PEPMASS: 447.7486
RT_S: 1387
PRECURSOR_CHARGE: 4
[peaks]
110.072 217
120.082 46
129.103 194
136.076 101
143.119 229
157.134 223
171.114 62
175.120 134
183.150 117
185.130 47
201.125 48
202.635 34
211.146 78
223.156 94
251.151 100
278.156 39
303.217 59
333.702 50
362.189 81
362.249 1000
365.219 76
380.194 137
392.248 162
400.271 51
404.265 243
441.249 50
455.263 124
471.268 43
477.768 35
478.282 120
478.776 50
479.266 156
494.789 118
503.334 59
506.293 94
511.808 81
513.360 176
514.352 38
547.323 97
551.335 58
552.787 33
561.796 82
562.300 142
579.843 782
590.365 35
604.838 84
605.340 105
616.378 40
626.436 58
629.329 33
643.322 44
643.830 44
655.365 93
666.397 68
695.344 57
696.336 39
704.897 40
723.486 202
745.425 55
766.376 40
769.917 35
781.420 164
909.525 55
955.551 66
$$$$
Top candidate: HIEVTDALKDYVTKR
Conf.: 99%
Modifications: none | Error: +4.2 ppm | Matched intensity: 39% | Bond coverage: 13 of 14 | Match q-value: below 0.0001 | Protein match: Ribosome hibernation promoting factor (hpf, A0A8S0XUT2) | Organism: Acididesulfobacillus acetoxydans | Measured neutral mass: 1786.965 Da
Assignments:
404.265 y3
110.072 immonium H
781.420 y6
479.266 b4
562.300 b5-18
380.194 b3
175.120 y1
455.263 y7(2+)
605.340 y10(2+) isotope
136.076 immonium Y
251.151 b2
547.323 y9(2+)
223.156 a2
655.365 y11(2+)
604.838 y10(2+)
561.796 b10(2+)
511.808 y8(2+)
362.189 b3-18
365.219 y9(3+)
666.397 y5
303.217 y2
503.334 y4
695.344 b6
909.525 y7
333.702 y5(2+)
643.322 b11(2+)
704.897 y12(2+)
766.376 b7
202.635 y3(2+)
552.787 b10-18(2+)

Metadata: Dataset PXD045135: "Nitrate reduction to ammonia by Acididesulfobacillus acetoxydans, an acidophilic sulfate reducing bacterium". The origin of the sample is Acididesulfobacillus acetoxydans. Cleavage enzyme: trypsin. Fragmentation by HCD; spectra measured on Orbitrap Exploris 480.